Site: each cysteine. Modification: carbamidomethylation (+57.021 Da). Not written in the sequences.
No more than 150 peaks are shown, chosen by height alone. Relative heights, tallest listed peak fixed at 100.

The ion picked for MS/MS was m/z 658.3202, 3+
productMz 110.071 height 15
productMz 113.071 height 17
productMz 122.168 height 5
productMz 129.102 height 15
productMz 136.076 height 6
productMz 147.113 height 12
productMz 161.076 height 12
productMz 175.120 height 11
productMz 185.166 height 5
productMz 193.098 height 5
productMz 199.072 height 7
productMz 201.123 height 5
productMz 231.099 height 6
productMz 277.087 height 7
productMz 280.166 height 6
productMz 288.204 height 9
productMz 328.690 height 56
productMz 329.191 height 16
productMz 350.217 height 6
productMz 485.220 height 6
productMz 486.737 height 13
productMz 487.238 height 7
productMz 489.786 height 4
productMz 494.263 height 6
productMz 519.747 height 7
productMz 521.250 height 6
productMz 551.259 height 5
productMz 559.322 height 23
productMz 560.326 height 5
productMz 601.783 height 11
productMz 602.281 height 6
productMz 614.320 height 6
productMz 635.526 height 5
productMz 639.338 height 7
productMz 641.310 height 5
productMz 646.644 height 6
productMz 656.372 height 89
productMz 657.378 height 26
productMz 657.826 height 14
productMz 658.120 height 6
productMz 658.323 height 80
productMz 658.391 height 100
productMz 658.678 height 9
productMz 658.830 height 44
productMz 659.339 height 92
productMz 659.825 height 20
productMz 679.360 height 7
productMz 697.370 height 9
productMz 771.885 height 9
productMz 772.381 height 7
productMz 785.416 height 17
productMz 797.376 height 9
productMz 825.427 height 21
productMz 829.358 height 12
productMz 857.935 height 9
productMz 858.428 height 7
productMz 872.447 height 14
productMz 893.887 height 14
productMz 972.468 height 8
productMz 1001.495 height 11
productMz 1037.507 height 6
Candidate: LVHM(+15.99)SLQM(+15.99)ESEPPSSLR (99%)
PTMs: oxidation on M4 and oxidation on M8; Formula: C82H137N23O29S2; Monoisotopic mass: 1971.9394 Da; Mass error: -0.3 ppm; Explained intensity: 50%; Backbone bonds with an ion: 10 of 16; Precursor neutral mass: 1971.939 Da; Order not fixed by the main ion series: L1-H3, M4-L6, P13-S15
Fragment assignments: [(110.071, "immonium H"), (175.120, "y1"), (185.166, "a2"), (201.123, "int SL"), (277.087, "int M(+15.99)E"), (280.166, "y5^2"), (288.204, "y2"), (328.690, "y6^2"), (329.191, "y6^2 isotope"), (350.217, "b3"), (485.220, "int HM(+15.99)SL"), (486.737, "b8^2"), (487.238, "b8^2 isotope"), (551.259, "b9^2"), (559.322, "y5"), (560.326, "y5 isotope"), (639.338, "y6-NH3"), (656.372, "y6"), (657.378, "y6 isotope"), (658.323, "prec^3"), (679.360, "b6-H2O"), (697.370, "b6"), (785.416, "y7"), (825.427, "b7"), (872.447, "y8"), (972.468, "b8"), (1001.495, "y9"), (1037.507, "b9-CH4SO")]

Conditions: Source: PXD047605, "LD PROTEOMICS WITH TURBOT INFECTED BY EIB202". Sampled organism(s): Scophthalmus maximus. Turbot were injected intraperitoneally with PBS, live Edwardsiella piscicida EIB202, or inactivated EIB202 to test how immune stimulation changes the liver lipid droplet proteome. Liver lipid droplets were isolated 48 hours after injection and analysed by label-free quantitative proteomics. Experimental condition: material: liver lipid droplets; time: 48 hours post-injection; treatment: PBS injection (control). Digestion protease: trypsin. Setup: Q Exactive HF, HCD.